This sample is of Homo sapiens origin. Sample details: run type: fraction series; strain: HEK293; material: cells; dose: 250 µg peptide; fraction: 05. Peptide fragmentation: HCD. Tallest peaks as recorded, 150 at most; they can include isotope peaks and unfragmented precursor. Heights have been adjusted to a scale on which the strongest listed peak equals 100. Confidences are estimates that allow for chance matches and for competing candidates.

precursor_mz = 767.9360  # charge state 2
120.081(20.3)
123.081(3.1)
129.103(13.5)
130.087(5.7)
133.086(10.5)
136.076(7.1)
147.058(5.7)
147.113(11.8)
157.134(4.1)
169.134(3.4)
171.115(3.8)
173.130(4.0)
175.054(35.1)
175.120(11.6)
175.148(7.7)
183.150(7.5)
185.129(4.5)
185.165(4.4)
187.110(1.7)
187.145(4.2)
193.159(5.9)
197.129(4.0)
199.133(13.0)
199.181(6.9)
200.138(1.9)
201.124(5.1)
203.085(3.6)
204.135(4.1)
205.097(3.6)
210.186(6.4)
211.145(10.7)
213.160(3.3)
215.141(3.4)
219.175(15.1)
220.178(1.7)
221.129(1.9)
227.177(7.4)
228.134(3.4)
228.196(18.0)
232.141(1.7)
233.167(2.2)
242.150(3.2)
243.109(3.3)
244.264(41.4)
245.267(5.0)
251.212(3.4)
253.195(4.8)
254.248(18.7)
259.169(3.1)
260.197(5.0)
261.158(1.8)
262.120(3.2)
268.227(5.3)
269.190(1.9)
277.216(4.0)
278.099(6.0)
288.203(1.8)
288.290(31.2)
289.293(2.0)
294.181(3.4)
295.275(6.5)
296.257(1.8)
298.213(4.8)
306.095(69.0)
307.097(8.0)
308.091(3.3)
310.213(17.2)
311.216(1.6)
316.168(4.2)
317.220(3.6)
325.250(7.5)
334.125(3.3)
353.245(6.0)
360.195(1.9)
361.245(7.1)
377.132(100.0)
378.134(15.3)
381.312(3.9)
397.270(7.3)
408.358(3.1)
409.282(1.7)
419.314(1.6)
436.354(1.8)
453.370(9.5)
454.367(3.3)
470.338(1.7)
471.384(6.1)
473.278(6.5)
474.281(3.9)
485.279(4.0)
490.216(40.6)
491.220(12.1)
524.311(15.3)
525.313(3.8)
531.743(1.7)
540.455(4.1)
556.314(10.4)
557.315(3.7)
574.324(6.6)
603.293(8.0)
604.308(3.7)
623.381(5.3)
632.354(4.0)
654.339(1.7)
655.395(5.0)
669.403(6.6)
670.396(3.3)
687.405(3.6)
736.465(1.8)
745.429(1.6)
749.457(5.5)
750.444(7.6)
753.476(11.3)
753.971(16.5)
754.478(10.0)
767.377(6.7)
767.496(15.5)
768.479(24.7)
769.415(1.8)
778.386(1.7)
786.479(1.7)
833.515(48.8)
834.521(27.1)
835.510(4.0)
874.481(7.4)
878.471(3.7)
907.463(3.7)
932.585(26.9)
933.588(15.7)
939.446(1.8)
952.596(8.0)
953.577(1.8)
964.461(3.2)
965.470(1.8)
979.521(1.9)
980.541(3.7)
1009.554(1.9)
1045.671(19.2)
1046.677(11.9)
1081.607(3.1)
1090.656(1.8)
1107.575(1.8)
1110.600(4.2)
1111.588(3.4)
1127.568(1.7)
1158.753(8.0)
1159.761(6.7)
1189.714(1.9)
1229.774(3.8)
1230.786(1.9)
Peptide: (carb)-MMALLVPLVYTIK (very strong)
Chemical formula: C72H123N15O17S2
Calculated mass: 1533.8663 Da
Error: -5.8 ppm
Explained intensity: 53%
Backbone bonds with an ion: 12 of 12
Taxon: Homo sapiens
Fragment assignments:
129.103 y1-H2O
130.087 y1-NH3
136.076 imm. Y
147.058 a1
147.113 y1
157.134 AL-CO internal
169.134 VP-CO internal
175.054 b1
183.150 PL-CO internal
185.129 AL internal
185.165 LV-CO internal
187.145 TI-CO internal
197.129 VP internal
199.181 LL-CO internal
203.085 MA internal
211.145 PL internal
213.160 LV internal
215.141 TI internal
227.177 LL internal
260.197 y2
278.099 a2
298.213 ALL internal
306.095 b2
307.097 b2+i
310.213 LVP internal
311.216 LVP internal+i
316.168 MAL internal
361.245 y3
377.132 b3
378.134 b3+i
409.282 VPLV internal
473.278 PLVY internal
474.281 PLVY internal+i
490.216 b4
491.220 b4+i
524.311 y4
525.313 y4+i
574.324 PLVYT internal
623.381 y5
687.405 PLVYTI internal
736.465 y6
833.515 y7
834.521 y7+i
932.585 y8
933.588 y8+i
1045.671 y9
1046.677 y9+i
1158.753 y10
1159.761 y10+i